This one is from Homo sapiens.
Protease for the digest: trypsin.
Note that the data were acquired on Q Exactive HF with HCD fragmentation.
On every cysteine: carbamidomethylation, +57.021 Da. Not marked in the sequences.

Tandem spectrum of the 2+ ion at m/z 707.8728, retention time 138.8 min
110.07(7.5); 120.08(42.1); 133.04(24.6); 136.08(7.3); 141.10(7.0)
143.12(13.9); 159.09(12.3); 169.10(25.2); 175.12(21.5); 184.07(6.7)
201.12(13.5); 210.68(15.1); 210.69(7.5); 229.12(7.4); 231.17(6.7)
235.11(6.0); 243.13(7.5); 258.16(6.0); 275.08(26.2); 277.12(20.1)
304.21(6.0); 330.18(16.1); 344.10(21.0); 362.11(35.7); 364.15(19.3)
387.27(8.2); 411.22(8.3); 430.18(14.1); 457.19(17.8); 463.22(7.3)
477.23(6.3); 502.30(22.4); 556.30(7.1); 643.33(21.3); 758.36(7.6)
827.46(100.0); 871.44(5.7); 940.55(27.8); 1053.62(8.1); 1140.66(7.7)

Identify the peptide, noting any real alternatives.
CNSLLPLDDIVR
Probability: 0.99

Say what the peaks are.
- y1, 175.12
- y3, 387.27
- y4, 502.30
- y7, 827.46
- y8, 940.55
- y9, 1053.62
- y10, 1140.66
- b2, 275.08
- b3, 362.11
- b3-H2O, 344.10
- b4-H2O, 457.19
- a1, 133.04
- internal-SL, 201.12
- internal-LD, 229.12

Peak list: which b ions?
b2 and b3.

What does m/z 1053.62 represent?
m/z 1053.62 is assigned as y9, that is, the last 9 residues (LLPLDDIVR), charge 1+.

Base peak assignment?
What appears at m/z 827.46 is y7, namely the last 7 residues (PLDDIVR), charge 1+.